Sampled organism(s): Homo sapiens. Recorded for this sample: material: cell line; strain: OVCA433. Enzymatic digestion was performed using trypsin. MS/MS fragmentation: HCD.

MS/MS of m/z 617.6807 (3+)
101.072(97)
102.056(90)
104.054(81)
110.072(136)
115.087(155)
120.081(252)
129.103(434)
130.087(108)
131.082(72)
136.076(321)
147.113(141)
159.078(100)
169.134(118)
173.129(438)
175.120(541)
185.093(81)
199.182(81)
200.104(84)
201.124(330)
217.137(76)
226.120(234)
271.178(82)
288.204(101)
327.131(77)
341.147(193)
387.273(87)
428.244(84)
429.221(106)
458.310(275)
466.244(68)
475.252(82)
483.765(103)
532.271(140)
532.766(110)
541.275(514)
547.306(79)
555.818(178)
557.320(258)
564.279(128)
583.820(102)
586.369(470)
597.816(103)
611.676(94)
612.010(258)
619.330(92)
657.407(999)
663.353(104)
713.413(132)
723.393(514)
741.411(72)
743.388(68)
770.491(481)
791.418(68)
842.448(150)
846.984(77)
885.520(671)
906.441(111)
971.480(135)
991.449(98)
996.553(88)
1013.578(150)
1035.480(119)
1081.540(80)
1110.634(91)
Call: ASNRKPSPQDIAQAVLR
Estimated confidence: confident
Modified residues: none
Monoisotopic mass: 1850.0122 Da
Precursor error: +4.3 ppm
Explained intensity: 65%
Residues the ladder does not order: A1-S2, N3-R4, P6-S7
Peak labels: 101.072 (imm Q) | 131.082 (a(2)) | 159.078 (b(2)) | 175.120 (y(1)) | 185.093 (int PS) | 200.104 (int AQ) | 226.120 (int PQ) | 271.178 (y(2)-NH3) | 288.204 (y(2)) | 341.147 (int PQD) | 387.273 (y(3)) | 429.221 (b(4)) | 458.310 (y(4)) | 475.252 (b(9)-NH3++) | 483.765 (b(9)++) | 532.271 (b(10)-H2O++) | 532.766 (b(10)-NH3++) | 541.275 (b(10)++) | 547.306 (y(10)-NH3++) | 555.818 (y(10)++) | 557.320 (b(5)) | 586.369 (y(5)) | 597.816 (b(11)++) | 611.676 (precursor-H2O+++) | 612.010 (precursor-NH3+++) | 657.407 (y(6)) | 713.413 (a(7)) | 723.393 (b(7)-H2O) | 741.411 (b(7)) | 770.491 (y(7)) | 846.984 (y(15)++) | 885.520 (y(8)) | 996.553 (y(9)-NH3) | 1013.578 (y(9)) | 1081.540 (b(10)) | 1110.634 (y(10))